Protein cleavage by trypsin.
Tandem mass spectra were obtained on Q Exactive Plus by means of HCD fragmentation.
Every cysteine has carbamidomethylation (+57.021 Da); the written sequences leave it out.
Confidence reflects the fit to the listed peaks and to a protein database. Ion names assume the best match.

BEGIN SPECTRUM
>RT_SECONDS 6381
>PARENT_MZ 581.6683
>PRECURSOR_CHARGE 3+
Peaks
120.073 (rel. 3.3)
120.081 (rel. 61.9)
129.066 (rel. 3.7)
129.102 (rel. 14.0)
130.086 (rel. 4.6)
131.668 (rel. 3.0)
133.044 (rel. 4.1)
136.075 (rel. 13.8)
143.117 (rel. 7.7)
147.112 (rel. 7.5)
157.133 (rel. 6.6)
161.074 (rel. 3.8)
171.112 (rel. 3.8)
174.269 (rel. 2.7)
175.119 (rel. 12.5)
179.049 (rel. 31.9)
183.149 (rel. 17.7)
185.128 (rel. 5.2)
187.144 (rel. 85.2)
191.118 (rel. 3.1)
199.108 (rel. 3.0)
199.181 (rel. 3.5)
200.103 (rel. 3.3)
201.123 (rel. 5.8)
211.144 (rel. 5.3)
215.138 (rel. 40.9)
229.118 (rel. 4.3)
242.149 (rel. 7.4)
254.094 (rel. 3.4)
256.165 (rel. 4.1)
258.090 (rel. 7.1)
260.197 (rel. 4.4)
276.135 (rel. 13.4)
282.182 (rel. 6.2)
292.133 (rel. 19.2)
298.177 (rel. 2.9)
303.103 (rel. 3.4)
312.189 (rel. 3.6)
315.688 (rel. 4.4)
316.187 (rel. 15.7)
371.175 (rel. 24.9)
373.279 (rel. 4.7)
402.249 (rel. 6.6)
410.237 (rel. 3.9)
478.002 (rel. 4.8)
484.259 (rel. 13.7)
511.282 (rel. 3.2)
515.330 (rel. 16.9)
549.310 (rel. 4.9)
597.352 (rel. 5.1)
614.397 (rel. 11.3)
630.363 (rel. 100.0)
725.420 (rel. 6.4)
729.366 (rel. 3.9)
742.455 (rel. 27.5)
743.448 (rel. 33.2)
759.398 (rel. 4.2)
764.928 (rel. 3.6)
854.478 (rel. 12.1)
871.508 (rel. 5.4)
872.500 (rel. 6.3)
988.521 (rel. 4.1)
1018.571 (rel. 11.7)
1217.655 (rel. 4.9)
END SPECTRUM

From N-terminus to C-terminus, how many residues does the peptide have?
The peptide is 15 residues long.

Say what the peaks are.
immonium F 120.081, y1-H2O 129.102, y1-NH3 130.086, immonium C(cam) 133.044, y1 147.112, IA-CO internal 157.133, TP-CO internal 171.112, PI-CO internal 183.149, IA internal 185.128, y3 2+ 187.144, TP internal 199.108, AQ internal 200.103, PI internal 211.144, b2 215.138, QI internal 242.149, PC internal 258.090, y2 260.197, QF internal 276.135, PIA internal 282.182, b3-H2O 298.177, ITP internal 312.189, y5 2+ 315.688, b3 316.187, IPC internal 371.175, y3 373.279, PIAQ internal 410.237, IPCL internal 484.259, b6 597.352, y5 630.363, b7 725.420, y6 743.448, y13 2+ 764.928, b8-H2O 854.478, y7 871.508, b8 872.500, y8 1018.571, y10 1217.655

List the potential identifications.
TITPIAQFQIPCLIK, 0.99

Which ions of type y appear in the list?
y1, y2, y3, y5, y6, y7, y8, y10 and y13.

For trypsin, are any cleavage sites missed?
It has none.

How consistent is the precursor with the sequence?
That is an error of +1.7 ppm, since the calculated m/z is 581.6673.